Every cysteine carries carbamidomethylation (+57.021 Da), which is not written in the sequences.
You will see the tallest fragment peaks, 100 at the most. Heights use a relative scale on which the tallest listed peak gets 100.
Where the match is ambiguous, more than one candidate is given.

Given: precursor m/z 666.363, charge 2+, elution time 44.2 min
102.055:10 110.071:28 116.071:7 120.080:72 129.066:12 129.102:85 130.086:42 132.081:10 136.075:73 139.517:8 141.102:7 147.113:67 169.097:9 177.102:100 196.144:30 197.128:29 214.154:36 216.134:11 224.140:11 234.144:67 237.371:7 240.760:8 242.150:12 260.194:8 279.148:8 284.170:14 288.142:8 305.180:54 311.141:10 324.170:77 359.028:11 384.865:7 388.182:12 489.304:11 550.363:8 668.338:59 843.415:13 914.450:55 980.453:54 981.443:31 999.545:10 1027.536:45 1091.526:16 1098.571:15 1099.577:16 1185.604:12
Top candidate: SDRELLEAIASK [0.90]
Mods: none
Formula: C56H98N16O21
Cleavages seen: 5 of 11
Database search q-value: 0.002
Taxon: Helicobacter pylori
Observed mass: 1330.711 Da
Residues the ladder does not order: S1-E7
Ion assignments: 102.055 (Imm-E); 129.102 (y1-H2O); 130.086 (y1-NH3); 147.113 (y1); 216.134 (y2-H2O); 234.144 (y2); 305.180 (y3); 489.304 (y5); 843.415 (b7); 914.450 (b8); 999.545 (a9); 1027.536 (b9); 1098.571 (b10); 1099.577 (b10 isotope); 1185.604 (b11)

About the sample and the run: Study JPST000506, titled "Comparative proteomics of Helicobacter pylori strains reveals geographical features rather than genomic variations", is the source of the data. Conditions of this sample: organism: Helicobacter pylori. Cleavage enzyme: trypsin.